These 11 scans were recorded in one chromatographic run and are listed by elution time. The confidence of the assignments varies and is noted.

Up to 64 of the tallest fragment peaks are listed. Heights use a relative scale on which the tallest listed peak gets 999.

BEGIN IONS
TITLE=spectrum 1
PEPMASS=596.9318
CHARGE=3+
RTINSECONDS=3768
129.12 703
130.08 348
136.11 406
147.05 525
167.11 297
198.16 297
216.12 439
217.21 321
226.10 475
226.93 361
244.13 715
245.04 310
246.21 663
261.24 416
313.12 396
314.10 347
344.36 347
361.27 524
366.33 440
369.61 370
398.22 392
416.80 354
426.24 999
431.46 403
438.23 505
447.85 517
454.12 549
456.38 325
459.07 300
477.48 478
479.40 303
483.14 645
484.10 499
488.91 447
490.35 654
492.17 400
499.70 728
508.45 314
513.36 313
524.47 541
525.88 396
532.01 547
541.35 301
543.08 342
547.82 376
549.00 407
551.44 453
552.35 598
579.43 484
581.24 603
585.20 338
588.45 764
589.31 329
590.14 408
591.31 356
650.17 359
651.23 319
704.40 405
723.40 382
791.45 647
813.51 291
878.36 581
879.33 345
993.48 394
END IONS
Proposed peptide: RSS[Phospho]IGSQDSSDVEDVK (0.55); alternatively RS[Phospho]SIGSQDSSDVEDVK (0.40); alternatively RSSIGS[Phospho]QDSSDVEDVK (0.05)
Positional isomers that this scan does not fully resolve.
Source protein: Stationary phase protein 4 (SPG4, Q04438) | Organism: Saccharomyces cerevisiae
Matched peaks (best match):
147.05,y1
246.21,y2
361.27,y3
490.35,y4
589.31,y5
704.40,y6
791.45,y7
878.36,y8
993.48,y9
244.13,b2
581.24,b5
456.38,b8++
499.70,b9++
426.24,b4-H3PO4
723.40,b14-H3PO4++
216.12,a2
129.12,a1 or y1-H2O
813.51,b8-H3PO4 or b15-NH3++
879.33,y8 M+1

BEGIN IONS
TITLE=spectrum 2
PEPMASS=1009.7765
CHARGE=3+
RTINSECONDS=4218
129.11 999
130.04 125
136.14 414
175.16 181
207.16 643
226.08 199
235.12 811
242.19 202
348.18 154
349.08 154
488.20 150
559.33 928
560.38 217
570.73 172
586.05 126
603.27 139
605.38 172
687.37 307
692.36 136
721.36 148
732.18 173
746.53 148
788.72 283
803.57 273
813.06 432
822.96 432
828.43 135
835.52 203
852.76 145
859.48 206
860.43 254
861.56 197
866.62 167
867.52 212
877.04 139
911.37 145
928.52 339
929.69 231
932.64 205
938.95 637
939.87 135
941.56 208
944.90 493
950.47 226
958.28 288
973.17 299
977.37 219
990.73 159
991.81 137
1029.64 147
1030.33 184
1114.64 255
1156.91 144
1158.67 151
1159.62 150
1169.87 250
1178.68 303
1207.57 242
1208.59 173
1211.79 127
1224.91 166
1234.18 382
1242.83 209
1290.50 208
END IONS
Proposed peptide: AYIKEDDDEKPQS[Phospho]GDETS[Phospho]ATKPLSSR (0.85); alternatively AYIKEDDDEKPQS[Phospho]GDET[Phospho]SATKPLSSR (0.10)
Positional isomers that this scan does not fully resolve.
Theoretical neutral mass: 3026.2795 Da | Bonds covered: 11 of 25 | Source protein: Glutathione transferase 3 (GTT3, P39996) | Organism: Saccharomyces cerevisiae | Stretches of unproven order: A1-Y2, K4-E5, E9-K10, P11-S18, A19-T20, P22-L23
Matched peaks (best match):
175.16,y1
349.08,y3
559.33,y5
687.37,y6
859.48,y8
911.37,y16++
235.12,b2
348.18,b3
605.38,b5
835.52,b7
950.47,b8
1207.57,b10
928.52,y9-H3PO4
1029.64,y10-H3PO4
1158.67,y11-H3PO4
207.16,a2
692.36,a6
977.37,p-H3PO4+++
136.14,Imm-Y
560.38,y5 M+1
929.69,y9-H3PO4 M+1
1208.59,b10 M+1

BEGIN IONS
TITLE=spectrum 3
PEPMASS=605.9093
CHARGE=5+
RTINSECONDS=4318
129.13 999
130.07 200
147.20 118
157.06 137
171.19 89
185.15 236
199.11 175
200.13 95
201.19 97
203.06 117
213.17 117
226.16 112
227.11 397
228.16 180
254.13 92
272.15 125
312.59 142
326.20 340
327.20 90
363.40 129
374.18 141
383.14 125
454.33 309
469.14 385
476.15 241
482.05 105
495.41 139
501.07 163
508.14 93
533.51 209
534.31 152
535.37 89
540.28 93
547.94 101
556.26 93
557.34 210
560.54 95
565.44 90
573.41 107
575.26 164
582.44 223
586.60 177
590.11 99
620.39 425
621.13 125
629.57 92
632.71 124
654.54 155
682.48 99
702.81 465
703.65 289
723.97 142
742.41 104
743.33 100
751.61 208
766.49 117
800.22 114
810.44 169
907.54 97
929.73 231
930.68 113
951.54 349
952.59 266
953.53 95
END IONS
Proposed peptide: SDS[Phospho]EVNQEAKPEVKPEVKPETHINLK (0.85); alternatively S[Phospho]DSEVNQEAKPEVKPEVKPETHINLK (0.10)
Positional isomers that this scan does not fully resolve.
Theoretical neutral mass: 3024.4805 Da | Bonds covered: 8 of 25 | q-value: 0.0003 | Source protein: Ubiquitin-like protein SMT3 (SMT3, Q12306) | Organism: Saccharomyces cerevisiae | Stretches of unproven order: S1-D2, S3-K10, P11-K14, E16-K18, P19-E20, T21-I23, N24-L25
Matched peaks (best match):
147.20,y1
374.18,y3
363.40,y6++
951.54,y8
654.54,y11++
702.81,y12++
929.73,y16++
620.39,y16+++
203.06,b2
129.13,y1-H2O
185.15,b2-H2O
272.15,b3-H3PO4
586.60,p-H3PO4^5
952.59,y8 M+1

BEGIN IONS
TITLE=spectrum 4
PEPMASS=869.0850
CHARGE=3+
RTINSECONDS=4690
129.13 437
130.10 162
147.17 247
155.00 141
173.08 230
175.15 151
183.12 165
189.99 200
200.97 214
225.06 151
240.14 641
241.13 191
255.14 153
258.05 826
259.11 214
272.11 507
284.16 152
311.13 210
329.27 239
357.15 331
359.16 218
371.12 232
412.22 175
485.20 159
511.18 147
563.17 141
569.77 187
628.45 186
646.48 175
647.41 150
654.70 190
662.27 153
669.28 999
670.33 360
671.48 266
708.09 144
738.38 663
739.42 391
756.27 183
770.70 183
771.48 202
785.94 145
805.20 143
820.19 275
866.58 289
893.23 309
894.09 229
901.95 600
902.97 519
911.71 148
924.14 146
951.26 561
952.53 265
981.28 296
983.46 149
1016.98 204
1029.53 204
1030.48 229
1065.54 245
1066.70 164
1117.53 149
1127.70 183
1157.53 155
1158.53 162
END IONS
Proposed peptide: SSTVTAGTPSSSSSIQYKS[Phospho]PSNVPR (0.85)
Theoretical neutral mass: 2604.2069 Da | Bonds covered: 7 of 24 | Source protein: Serine/threonine-protein kinase KIC1 (KIC1, P38692) | Organism: Saccharomyces cerevisiae | Stretches of unproven order: S1-T5, A6-T8, P9-Q16, Y17-S19, P20-S21, P24-R25
Matched peaks:
272.11,y2
371.12,y3
485.20,y4
669.28,y6
1127.70,y9
951.26,y17++
1065.54,y20++
255.14,y2-NH3
738.38,y7-H3PO4
1029.53,y9-H3PO4
1157.53,y10-H3PO4
952.53,y18-H3PO4++
258.05,b3-H2O
357.15,b4-H2O
1158.53,b23-H2O++
175.15,y1 or b2
628.45,y10++ or y17-H2O+++
901.95,y17-H3PO4++ or y16++
670.33,y6 M+1
739.42,y7-H3PO4 M+1

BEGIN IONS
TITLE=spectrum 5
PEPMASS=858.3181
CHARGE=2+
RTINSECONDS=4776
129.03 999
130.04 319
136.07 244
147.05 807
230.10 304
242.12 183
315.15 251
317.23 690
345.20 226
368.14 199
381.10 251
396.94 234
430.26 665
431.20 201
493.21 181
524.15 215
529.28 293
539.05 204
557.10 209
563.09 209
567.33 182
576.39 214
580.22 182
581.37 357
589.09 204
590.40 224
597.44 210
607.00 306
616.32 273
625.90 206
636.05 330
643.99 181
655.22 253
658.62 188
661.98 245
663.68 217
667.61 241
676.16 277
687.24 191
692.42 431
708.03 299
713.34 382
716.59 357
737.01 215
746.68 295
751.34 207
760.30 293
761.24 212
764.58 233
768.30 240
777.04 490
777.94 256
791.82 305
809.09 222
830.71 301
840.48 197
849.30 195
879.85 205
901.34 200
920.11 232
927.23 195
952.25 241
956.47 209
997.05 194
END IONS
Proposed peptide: KTDDS[Phospho]DS[Phospho]DM[Oxidation]DIGIK (0.95)
Theoretical neutral mass: 1714.6046 Da | Bonds covered: 5 of 13 | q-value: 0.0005 | Source protein: Pre-rRNA-processing protein ESF1 (ESF1, Q06344) | Organism: Saccharomyces cerevisiae | Stretches of unproven order: K1-T2, D4-D8, M9-D10, I11-I13
Matched peaks:
147.05,y1
430.26,y4
692.42,y6
230.10,b2
345.20,b3
129.03,y1-H2O
242.12,y2-H2O
529.28,b5-H3PO4
317.23,y3 or a3
849.30,p-H2O++
431.20,y4 M+1

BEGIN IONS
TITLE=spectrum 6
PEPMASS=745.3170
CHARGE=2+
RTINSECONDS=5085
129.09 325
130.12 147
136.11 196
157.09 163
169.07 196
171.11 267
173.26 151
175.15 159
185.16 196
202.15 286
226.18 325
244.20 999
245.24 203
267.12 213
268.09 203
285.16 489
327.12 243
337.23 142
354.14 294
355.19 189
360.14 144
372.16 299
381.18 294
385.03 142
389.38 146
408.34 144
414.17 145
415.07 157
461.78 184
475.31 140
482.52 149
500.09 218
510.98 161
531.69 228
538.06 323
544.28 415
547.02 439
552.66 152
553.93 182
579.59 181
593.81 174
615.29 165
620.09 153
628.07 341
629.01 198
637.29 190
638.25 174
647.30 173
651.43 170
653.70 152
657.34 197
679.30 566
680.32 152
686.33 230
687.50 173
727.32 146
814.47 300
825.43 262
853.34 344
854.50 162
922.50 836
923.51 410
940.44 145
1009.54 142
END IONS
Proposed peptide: SNTS[Phospho]PS[Phospho]VLYHPK (0.50); alternatively SNT[Phospho]SPS[Phospho]VLYHPK (0.40); alternatively S[Phospho]NTSPS[Phospho]VLYHPK (0.05)
Positional isomers that this scan does not fully resolve.
Source protein: Protein NIS1 (NIS1, P53939) | Organism: Saccharomyces cerevisiae
Matched peaks (best match):
244.20,y2
381.18,y3
544.28,y4
657.34,y5
923.51,y7
510.98,y8++
202.15,b2
129.09,y1-H2O
226.18,y2-H2O
825.43,y7-H3PO4
922.50,y8-H3PO4
185.16,b2-NH3
285.16,b3-H2O
372.16,b4-H3PO4
136.11,Imm-Y

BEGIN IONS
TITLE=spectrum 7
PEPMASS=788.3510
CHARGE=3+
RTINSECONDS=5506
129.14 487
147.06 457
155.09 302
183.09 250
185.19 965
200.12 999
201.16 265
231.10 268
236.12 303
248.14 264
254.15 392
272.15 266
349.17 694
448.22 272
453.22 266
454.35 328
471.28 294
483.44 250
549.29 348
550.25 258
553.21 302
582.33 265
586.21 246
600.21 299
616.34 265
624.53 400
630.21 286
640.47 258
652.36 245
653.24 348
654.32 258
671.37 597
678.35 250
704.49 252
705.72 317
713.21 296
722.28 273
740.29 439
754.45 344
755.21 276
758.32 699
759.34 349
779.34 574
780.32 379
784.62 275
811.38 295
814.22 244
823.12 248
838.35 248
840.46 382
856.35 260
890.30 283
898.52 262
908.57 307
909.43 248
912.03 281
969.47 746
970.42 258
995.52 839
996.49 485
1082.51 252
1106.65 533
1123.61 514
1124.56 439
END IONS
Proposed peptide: SGS[Phospho]QEEASPSSIQSETETVTTK (0.50); alternatively S[Phospho]GSQEEASPSSIQSETETVTTK (0.40); alternatively SGSQEEAS[Phospho]PSSIQSETETVTTK (0.05)
Positional isomers that this scan does not fully resolve.
Source protein: Ino eighty subunit 1 (IES1, P43579) | Organism: Saccharomyces cerevisiae
Matched peaks (best match):
147.06,y1
248.14,y2
349.17,y3
448.22,y4
549.29,y5
678.35,y6
779.34,y7
908.57,y8
995.52,y9
1123.61,y10
705.72,y13++
754.45,y14++
856.35,b8
129.14,y1-H2O
231.10,y2-NH3
600.21,b6-H3PO4
758.32,b8-H3PO4
759.34,b8-H3PO4 M+1
996.49,y9 M+1
1124.56,y10 M+1

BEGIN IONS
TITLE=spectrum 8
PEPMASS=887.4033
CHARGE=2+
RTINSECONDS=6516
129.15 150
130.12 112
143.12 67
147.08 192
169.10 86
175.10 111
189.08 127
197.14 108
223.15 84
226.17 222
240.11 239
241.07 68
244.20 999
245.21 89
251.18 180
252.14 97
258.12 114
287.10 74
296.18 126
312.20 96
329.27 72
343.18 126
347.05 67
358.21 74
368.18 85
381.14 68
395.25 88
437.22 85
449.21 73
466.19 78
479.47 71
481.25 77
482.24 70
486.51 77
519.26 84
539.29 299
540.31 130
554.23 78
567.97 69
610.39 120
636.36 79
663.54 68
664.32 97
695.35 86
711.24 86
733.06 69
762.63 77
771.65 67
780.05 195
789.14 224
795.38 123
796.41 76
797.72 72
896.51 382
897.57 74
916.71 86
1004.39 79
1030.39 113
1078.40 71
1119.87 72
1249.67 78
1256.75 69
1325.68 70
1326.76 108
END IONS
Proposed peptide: STS[Phospho]AGNS[Phospho]ITANAPVVPK (0.75); alternatively S[Phospho]TSAGNS[Phospho]ITANAPVVPK (0.05); alternatively ST[Phospho]SAGNS[Phospho]ITANAPVVPK (0.05)
Positional isomers that this scan does not fully resolve.
Source protein: Activator of SKN7 protein 10 (ASK10, P48361) | Organism: Saccharomyces cerevisiae
Matched peaks (best match):
147.08,y1
244.20,y2
343.18,y3
539.29,y5
610.39,y6
795.38,y8
896.51,y9
189.08,b2
129.15,y1-H2O
226.17,y2-H2O
1249.67,y13-H3PO4
258.12,b3-H3PO4
329.27,b4-H3PO4
466.19,b5-H2O
540.31,y5 M+1
796.41,y8 M+1
897.57,y9 M+1

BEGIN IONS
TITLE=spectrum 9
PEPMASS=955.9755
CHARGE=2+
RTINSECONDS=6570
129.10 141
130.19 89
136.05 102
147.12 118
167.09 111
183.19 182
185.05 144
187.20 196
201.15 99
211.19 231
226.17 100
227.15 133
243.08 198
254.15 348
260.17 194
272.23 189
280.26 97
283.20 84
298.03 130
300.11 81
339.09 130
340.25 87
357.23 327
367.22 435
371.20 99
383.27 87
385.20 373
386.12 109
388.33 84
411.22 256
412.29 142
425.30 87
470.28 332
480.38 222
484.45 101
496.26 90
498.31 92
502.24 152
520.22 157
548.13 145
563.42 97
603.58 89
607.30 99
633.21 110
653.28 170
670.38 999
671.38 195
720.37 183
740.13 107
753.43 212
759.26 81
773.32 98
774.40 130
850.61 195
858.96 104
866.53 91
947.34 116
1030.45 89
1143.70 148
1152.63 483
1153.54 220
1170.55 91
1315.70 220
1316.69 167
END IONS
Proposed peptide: IPSSIYGDNLT[Phospho]PANQIK (0.99)
Theoretical neutral mass: 1909.9187 Da | Bonds covered: 9 of 16 | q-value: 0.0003 | Source protein: Kelch repeat-containing protein 1 (KEL1, P38853) | Organism: Saccharomyces cerevisiae | Stretches of unproven order: I1-P2, Y6-T11, P12-A13
Matched peaks:
147.12,y1
260.17,y2
388.33,y3
502.24,y4
670.38,y6
211.19,b2
298.03,b3
385.20,b4
498.31,b5
129.10,y1-H2O
371.20,y3-NH3
753.43,y7-H3PO4
866.53,y8-H3PO4
1152.63,y11-H3PO4
1315.70,y12-H3PO4
280.26,b3-H2O
367.22,b4-H2O
183.19,a2
357.23,a4
470.28,a5
136.05,Imm-Y
386.12,b4 M+1
671.38,y6 M+1
1153.54,y11-H3PO4 M+1
1316.69,y12-H3PO4 M+1

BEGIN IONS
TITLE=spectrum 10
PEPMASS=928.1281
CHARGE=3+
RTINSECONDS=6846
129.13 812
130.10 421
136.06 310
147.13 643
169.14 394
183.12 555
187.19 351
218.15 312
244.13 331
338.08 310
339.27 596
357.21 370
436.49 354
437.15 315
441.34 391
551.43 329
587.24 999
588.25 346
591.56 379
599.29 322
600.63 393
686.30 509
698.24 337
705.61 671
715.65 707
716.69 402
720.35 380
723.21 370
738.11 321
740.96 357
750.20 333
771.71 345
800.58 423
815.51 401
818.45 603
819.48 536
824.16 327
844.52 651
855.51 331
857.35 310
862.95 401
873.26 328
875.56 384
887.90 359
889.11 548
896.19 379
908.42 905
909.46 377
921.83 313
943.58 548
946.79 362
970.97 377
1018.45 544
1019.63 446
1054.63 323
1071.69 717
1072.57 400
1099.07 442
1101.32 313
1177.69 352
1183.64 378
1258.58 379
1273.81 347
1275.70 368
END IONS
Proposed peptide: RIS[Phospho]NATIAEIGS[Phospho]PLQQVEKPDEVK (0.65); alternatively RIS[Phospho]NAT[Phospho]IAEIGSPLQQVEKPDEVK (0.30)
Positional isomers that this scan does not fully resolve.
Source protein: Membrane-anchored lipid-binding protein LAM5 (LAM5, P43560) | Organism: Saccharomyces cerevisiae
Matched peaks (best match):
147.13,y1
587.24,y5
715.65,y6
844.52,y7
943.58,y8
1071.69,y9
705.61,y12++
437.15,b3
551.43,b4
339.27,b3-H3PO4
129.13,a1 or y1-H2O
588.25,y5 M+1
716.69,y6 M+1
1072.57,y9 M+1

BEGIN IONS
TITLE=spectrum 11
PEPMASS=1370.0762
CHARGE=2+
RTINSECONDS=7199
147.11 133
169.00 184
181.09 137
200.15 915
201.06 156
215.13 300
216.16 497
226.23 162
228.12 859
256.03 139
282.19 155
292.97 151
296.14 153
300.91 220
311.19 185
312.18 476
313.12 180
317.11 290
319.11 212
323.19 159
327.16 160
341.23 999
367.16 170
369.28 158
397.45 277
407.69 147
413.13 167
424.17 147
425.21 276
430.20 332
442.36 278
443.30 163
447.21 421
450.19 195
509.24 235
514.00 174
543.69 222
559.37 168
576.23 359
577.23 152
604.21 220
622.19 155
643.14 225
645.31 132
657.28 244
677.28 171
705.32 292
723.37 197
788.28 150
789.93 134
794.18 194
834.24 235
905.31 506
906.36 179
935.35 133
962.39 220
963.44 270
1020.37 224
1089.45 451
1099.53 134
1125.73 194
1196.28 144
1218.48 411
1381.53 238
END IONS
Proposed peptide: NLLTNTPVDYEYES[Phospho]DAEEEQGDK (0.98)
Theoretical neutral mass: 2738.1120 Da | Bonds covered: 12 of 22 | Source protein: Ribosome biogenesis protein MAK21 (MAK21, Q12176) | Organism: Saccharomyces cerevisiae | Stretches of unproven order: N1-L2, N5-T6, P7-S14, G21-D22
Matched peaks:
147.11,y1
319.11,y3
447.21,y4
576.23,y5
705.32,y6
834.24,y7
905.31,y8
1020.37,y9
228.12,b2
341.23,b3
442.36,b4
657.28,b6
430.20,y4-NH3
1089.45,y10-H3PO4
1218.48,y11-H3PO4
1381.53,y12-H3PO4
323.19,b3-H2O
424.17,b4-H2O
425.21,b4-NH3
200.15,a2
577.23,y5 M+1
906.36,y8 M+1

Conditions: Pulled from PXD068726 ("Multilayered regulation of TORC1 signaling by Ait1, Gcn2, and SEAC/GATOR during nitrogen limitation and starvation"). The sample was sourced from Saccharomyces cerevisiae. The study examines how the TORC1 regulators Ait1, Gcn2 and SEAC/GATOR tune TORC1 signalling in budding yeast as cells shift from glutamine to proline medium and then to complete nitrogen starvation. Phosphoproteomics, with total protein measured from the enrichment flow-through, is compared across mutant strains and nitrogen conditions. Cleaved with trypsin. Instrument for these spectra: Orbitrap Fusion Lumos. Fragment masses are of low resolution, good to about 0.5 m/z.